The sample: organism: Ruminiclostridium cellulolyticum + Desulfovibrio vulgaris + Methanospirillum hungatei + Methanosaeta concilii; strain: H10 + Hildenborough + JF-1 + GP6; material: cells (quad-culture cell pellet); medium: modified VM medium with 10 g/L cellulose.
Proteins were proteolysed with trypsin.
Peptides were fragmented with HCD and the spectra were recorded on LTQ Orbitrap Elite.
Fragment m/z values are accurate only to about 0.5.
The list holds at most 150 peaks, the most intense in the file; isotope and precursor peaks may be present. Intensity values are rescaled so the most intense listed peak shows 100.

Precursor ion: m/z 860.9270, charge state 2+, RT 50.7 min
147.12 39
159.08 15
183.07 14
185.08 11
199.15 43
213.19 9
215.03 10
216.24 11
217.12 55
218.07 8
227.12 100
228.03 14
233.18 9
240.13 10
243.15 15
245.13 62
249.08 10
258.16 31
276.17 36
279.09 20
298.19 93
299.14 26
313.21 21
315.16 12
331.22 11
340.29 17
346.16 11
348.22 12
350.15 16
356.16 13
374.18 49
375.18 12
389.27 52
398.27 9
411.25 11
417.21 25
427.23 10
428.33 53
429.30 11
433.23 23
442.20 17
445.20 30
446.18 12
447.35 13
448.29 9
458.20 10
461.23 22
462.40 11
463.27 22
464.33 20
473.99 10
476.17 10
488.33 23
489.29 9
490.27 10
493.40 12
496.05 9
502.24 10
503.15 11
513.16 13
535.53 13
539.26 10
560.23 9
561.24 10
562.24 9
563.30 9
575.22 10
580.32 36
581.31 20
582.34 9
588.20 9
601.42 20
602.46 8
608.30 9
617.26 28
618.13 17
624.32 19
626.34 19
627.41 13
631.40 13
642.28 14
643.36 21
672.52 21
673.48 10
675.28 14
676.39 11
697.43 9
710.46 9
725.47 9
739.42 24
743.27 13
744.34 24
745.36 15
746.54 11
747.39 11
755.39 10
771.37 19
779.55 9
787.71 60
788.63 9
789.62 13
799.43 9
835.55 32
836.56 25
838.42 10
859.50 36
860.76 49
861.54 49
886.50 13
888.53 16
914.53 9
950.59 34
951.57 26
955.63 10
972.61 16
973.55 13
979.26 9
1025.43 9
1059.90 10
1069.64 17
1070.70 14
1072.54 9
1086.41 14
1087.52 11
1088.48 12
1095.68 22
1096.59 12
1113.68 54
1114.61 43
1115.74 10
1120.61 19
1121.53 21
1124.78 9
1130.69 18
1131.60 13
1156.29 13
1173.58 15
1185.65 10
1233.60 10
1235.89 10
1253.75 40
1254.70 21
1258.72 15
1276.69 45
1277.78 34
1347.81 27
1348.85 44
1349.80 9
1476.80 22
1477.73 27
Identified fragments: 227.12 b2-H2O, 245.13 b2, 787.71 y13²⁺, 217.12 a2, 1113.68 y9, 389.27 y3, 374.18 b3, 1276.69 y10, 1114.61 y9 13C, 147.12 y1, 276.17 y2, 580.32 a5, 950.59 y8, 1277.78 y10 13C, 835.55 y7, 258.16 y2-H2O, 445.20 b4, 1347.81 y11, 951.57 y8 13C, 417.21 a4, 488.33 y4, 1476.80 y12, 672.52 y6, 601.42 y5, 771.37 b6, 356.16 b3-H2O, 446.18 b4 13C, 375.18 b3 13C, 346.16 a3, 427.23 b4-H2O, 673.48 y6 13C, 1233.60 b10, 489.29 y4 13C, 608.30 b5, 602.46 y5 13C
Putative peptide: FPEAYYDYALVLEK
Chance of being right: 0.99
Alternatives: none found
Modifications: none | Monoisotopic mass: 1719.8396 Da | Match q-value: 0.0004 | Residues whose order the peaks leave open: none